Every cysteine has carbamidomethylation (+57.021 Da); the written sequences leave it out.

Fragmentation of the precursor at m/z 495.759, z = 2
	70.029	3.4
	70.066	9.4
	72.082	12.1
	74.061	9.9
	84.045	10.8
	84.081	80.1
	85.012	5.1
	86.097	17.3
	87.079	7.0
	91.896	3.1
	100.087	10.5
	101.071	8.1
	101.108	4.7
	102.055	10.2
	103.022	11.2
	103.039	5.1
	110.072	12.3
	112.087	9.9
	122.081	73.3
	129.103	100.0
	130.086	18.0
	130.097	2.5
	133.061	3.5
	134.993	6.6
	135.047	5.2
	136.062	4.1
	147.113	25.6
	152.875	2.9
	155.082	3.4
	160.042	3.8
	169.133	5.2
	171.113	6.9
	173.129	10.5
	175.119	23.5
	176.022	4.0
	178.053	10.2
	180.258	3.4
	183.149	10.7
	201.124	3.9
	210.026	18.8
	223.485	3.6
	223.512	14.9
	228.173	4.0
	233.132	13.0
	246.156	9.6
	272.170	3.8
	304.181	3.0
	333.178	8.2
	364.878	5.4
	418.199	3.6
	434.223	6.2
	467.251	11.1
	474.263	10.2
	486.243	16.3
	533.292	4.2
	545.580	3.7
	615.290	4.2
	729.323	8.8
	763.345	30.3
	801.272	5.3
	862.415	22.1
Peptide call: KVDDVTGEK (confidence 99%)
PTMs: none
Elemental formula: C41H71N11O17
Theoretical neutral mass: 989.5029 Da
Matched intensity: 45%
Cleavages seen: 6 of 8
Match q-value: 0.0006
Source protein: DNA replication licensing factor MCM6 (MCM6, P53091)
Residues: 102-110
Species: Saccharomyces cerevisiae
Peak annotations: 147.11 is y1, 333.18 is y3, 434.22 is y4, 533.29 is y5, 763.35 is y7, 862.42 is y8, 228.17 is b2, 129.10 is y1-H2O, 130.09 is y1-NH3, 101.11 is a1, 72.08 is imm. V, 74.06 is imm. T, 84.05 is imm. E-H2O, 84.08 is imm. K-NH3, 102.06 is imm. E

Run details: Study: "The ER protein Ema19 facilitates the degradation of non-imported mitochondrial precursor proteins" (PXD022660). Species in the dataset: Chlamydomonas reinhardtii and Saccharomyces cerevisiae. Experimental condition: material: cell lysate; medium: full medium with 2% glucose; extract: GFP-Trap co-immunoprecipitation, on-bead tryptic digest. Proteins were proteolysed with trypsin. Instrument used: Q Exactive HF. Note that fragments of known charge are reported as if singly charged.